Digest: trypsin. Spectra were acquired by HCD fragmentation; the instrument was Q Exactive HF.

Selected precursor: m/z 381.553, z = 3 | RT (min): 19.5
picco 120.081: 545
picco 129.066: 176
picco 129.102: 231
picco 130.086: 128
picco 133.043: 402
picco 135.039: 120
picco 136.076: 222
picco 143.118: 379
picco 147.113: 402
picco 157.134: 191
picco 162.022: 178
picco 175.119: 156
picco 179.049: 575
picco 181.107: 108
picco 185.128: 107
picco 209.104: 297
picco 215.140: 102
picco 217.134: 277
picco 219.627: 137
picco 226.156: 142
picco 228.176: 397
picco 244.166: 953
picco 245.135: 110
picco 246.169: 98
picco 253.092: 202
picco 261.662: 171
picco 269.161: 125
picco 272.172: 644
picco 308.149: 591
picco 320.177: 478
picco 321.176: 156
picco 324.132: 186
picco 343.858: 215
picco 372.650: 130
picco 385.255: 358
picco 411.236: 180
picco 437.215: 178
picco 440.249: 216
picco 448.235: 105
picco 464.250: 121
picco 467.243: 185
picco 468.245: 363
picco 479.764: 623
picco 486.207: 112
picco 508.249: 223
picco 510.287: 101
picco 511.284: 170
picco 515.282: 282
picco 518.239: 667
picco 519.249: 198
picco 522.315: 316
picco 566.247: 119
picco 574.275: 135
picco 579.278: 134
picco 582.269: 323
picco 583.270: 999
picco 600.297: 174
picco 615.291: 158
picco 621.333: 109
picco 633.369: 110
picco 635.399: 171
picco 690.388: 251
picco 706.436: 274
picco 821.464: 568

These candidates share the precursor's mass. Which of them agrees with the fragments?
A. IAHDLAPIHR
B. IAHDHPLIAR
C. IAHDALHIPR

C, that is, IAHDALHIPR. b and y ions with a match: 11 for A, 9 for B and 15 for C.

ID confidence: 0.99
Matched peaks:
y1 175.12
y2 272.17
y3 385.26
y4 522.32
y4++ 261.66
y5 635.40
y6 706.44
y7 821.46
y7++ 411.24
y8++ 479.76
y8+++ 320.18
y9++ 515.28
y9+++ 343.86
b2 185.13
b4 437.22
b5 508.25
b6 621.33
a2 157.13
int AHD 324.13